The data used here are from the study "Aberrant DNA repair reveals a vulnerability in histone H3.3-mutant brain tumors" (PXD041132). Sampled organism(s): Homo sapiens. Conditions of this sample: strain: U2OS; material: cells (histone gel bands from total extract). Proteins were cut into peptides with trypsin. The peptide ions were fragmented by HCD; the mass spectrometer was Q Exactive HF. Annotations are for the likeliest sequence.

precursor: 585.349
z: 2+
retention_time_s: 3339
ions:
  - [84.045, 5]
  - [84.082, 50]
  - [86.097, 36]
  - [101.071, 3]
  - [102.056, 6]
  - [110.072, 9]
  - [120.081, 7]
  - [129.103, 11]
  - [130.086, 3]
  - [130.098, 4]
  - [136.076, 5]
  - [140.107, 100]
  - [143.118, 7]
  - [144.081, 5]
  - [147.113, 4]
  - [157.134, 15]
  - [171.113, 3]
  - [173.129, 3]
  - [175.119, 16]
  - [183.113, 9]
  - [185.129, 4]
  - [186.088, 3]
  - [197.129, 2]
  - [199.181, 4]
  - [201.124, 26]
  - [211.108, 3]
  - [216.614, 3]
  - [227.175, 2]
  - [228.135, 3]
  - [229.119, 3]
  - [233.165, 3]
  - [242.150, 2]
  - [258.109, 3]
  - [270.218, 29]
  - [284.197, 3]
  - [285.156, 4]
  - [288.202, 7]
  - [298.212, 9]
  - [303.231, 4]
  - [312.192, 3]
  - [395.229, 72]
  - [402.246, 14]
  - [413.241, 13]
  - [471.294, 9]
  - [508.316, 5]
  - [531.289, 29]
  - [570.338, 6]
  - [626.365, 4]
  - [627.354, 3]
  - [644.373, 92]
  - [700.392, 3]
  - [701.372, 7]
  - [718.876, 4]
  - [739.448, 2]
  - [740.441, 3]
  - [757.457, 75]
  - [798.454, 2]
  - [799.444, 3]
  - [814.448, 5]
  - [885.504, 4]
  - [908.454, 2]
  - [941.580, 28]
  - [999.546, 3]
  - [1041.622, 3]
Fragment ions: [(175.119, "y1 +R"), (288.202, "y2 +L"), (402.246, "y3 +N"), (531.289, "y4 +E"), (644.373, "y5 +L"), (757.457, "y6 +I"), (941.580, "y7 +K(prop)"), (471.294, "y7(2+)"), (229.119, "b2 +EV"), (413.241, "b3 +K(prop)"), (626.365, "y5-H2O"), (739.448, "y6-H2O"), (211.108, "b2-H2O"), (395.229, "b3-H2O"), (508.316, "b4-H2O"), (102.056, "a1"), (201.124, "a2"), (199.181, "internal IL-CO"), (227.175, "internal IL"), (228.135, "internal NL"), (270.218, "internal K(prop)I-CO"), (284.197, "internal VK(prop)"), (298.212, "internal K(prop)I"), (84.045, "Imm-E-H2O"), (86.097, "Imm-L/I")]
Top hit: EVK(prop)ILENLR (good)
Theoretical neutral mass: 1168.6816 Da
Species: Homo sapiens
Observed mass: 1168.683 Da
Order not fixed by the main ion series: E1-V2